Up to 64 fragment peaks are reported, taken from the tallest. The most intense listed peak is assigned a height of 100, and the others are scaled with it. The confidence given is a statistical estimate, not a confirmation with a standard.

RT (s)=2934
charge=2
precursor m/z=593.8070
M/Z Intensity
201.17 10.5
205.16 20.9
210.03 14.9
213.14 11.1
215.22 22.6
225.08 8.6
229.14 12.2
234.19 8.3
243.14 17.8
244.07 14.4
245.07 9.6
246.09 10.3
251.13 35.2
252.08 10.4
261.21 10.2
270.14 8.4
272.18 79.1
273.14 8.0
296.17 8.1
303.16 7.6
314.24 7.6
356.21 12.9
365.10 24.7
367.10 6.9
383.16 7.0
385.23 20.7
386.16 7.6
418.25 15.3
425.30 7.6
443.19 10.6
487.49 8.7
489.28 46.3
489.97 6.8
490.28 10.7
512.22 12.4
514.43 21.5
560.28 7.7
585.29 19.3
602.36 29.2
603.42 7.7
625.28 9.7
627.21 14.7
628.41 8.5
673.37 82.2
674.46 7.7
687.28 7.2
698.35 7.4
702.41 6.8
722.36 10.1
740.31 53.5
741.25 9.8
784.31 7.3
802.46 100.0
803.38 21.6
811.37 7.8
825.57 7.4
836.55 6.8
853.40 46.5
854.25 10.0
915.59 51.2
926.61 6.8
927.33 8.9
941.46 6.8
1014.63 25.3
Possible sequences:
* [Carbamyl]-EVLEALANER, probability 0.85
PTMs: carbamylation on the N-terminus | Precursor mass error: +0.4 ppm | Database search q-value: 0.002 | Observed mass: 1185.599 Da | Order taken from the database: N8-R10
Peak annotations:
ion	m/z
b(2)	272.18
b(3)-H2O	367.10
b(3)	385.23
b(3) 13C	386.16
y(3)	418.25
y(4)	489.28
b(4)	514.43
b(5)	585.29
y(5)	602.36
y(5) 13C	603.42
y(6)	673.37
y(6) 13C	674.46
b(6)	698.35
y(7)	802.46
y(7) 13C	803.38
y(8)	915.59
y(9)	1014.63

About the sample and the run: The digesting enzyme was trypsin. Fragmentation type: HCD. Fragment tolerance: 0.5 m/z.